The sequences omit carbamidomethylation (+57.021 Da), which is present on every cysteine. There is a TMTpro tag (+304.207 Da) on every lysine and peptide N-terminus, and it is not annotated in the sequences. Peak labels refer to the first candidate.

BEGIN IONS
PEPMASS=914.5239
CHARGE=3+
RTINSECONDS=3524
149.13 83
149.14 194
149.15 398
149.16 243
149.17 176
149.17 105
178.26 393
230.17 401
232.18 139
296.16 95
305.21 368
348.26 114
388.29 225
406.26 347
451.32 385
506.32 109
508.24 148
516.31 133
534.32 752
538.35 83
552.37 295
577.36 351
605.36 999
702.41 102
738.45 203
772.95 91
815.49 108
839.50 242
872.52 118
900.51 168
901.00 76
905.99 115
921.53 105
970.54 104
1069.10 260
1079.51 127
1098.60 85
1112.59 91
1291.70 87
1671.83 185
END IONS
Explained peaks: 296.16 -> int PPT; 305.21 -> tag ion; 406.26 -> b1; 451.32 -> y1; 506.32 -> a2; 508.24 -> int PPTPD; 516.31 -> b2-H2O; 534.32 -> b2; 552.37 -> y2; 577.36 -> a3; 605.36 -> b3; 702.41 -> b4; 738.45 -> y3; 772.95 -> b9++; 815.49 -> y8++; 839.50 -> y4; 872.52 -> a6; 900.51 -> b6; 921.53 -> y10++; 970.54 -> y5; 1069.10 -> y13++; 1098.60 -> y6; 1112.59 -> b8
ID: TQAPPTPDKVQMTWTK
Reliability: confident
Could also be: none found
Modified residues: only the fixed ones | Molecular formula: C105[13C]21H204N24[15N]6O34S | Intensity explained: 64% | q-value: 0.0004 | Protein match: Solute carrier family 12 member 7 (Slc12a7, Q9WVL3) | Order taken from the database: P5-T6, P7-D8

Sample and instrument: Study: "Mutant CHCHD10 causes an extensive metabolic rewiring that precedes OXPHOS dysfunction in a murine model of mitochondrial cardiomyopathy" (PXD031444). Derived from Mus musculus. Recorded for this sample: material: heart. For digestion, trypsin was used. Instrument: Orbitrap Fusion Lumos, HCD.